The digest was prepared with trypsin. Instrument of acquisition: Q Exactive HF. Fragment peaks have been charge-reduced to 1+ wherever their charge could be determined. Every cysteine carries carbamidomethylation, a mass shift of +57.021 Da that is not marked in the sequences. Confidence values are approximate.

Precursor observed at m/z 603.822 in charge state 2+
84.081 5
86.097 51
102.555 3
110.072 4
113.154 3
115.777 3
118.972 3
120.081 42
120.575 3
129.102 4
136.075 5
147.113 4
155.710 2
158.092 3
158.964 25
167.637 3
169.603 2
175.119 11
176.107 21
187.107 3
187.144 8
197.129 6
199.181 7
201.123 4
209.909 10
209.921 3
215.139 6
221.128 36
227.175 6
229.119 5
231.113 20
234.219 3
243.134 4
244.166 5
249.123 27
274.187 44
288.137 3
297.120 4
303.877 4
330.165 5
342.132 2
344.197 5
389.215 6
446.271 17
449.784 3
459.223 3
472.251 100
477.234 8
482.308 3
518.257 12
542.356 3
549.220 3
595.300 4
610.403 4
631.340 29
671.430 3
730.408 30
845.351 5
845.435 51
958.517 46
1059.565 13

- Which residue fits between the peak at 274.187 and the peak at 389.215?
  Peak-to-peak difference 115.028; matches aspartate (D), residue mass 115.027.

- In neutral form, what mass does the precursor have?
  That works out to 1205.629 Da: (m/z − 1.00728) × 2.

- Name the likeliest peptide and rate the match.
  FTLDVIEDVR [very strong]

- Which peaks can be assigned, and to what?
  86.097: L/I immonium | 120.081: F immonium | 158.092: y1-NH3 | 175.119: y1 | 187.144: int. TL-CO | 197.129: int. TL-H2O | 201.123: int. LD-CO | 215.139: int. TL | 221.128: a2 | 229.119: int. LD | 231.113: b2-H2O | 243.134: int. IE | 249.123: b2 | 274.187: y2 | 330.165: int. TLD | 344.197: b3-H2O | 389.215: y3 | 459.223: b4-H2O | 477.234: b4 | 518.257: y4 | 631.340: y5 | 730.408: y6 | 845.435: y7 | 958.517: y8 | 1059.565: y9

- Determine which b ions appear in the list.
  b2 and b4.

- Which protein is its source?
  DNA primase DnaG (dnaG, A0A2K5AR87), residues 102 to 111.

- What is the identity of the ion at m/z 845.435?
  m/z 845.435 is y7: the last 7 residues (DVIEDVR), charge 1+.